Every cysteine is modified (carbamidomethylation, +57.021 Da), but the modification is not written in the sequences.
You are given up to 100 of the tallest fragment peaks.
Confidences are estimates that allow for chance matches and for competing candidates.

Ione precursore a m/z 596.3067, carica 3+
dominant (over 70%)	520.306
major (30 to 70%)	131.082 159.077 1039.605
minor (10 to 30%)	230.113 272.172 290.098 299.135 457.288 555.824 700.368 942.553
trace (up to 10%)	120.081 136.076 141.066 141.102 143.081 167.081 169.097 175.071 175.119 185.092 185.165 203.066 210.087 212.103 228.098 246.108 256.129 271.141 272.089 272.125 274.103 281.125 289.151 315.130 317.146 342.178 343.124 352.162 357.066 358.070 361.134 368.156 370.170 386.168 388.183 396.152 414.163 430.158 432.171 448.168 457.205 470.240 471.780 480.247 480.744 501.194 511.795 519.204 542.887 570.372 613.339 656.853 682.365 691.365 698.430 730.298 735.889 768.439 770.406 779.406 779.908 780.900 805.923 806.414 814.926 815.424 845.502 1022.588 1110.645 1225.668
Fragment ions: 175.119 y1 +R | 272.172 y2 +P | 457.288 y4 +GK | 570.372 y5 +L | 698.430 y6 +Q | 845.502 y7 +F | 942.553 y8 +P | 471.780 y8++ | 1039.605 y9 +P | 520.306 y9++ | 1110.645 y10 +A | 555.824 y10++ | 1225.668 y11 +D | 613.339 y11++ | 656.853 y12++ +S | 700.368 y13++ +S | 735.889 y14++ +A | 779.406 y15++ +S | 814.926 y16++ +A | 159.077 b2 +SA | 230.113 b3 +A | 317.146 b4 +S | 388.183 b5 +A | 1022.588 y9-NH3 | 511.795 y9-NH3++ | 691.365 y13-H2O++ | 770.406 y15-H2O++ | 805.923 y16-H2O++ | 806.414 y16-NH3++ | 141.066 b2-H2O | 212.103 b3-H2O | 299.135 b4-H2O | 370.170 b5-H2O | 457.205 b6-H2O | 730.298 b9-H2O | 131.082 a2 | 289.151 a4 | 141.102 internal AP-CO | 143.081 internal AA | 169.097 internal AP | 175.071 internal SS | 203.066 internal SD | 228.098 internal SAS-H2O | 246.108 internal SAS | 272.089 internal SSD-H2O | 274.103 internal SDA | 290.098 internal SSD | 342.178 internal PPF | 361.134 internal ASSD | 470.240 internal PPFQ | 120.081 imm. F | 779.908 y15++ iso1 | 815.424 y16++ iso1
Best hit: SAASASSDAPPFQLGKPR (0.99)
Elemental formula: C77H123N23O26 | Mass error: -1.5 ppm | Cleavages seen: 15 of 17 | Protein's organism: Homo sapiens

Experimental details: The analysed material came from Homo sapiens. Peptides were fragmented with HCD.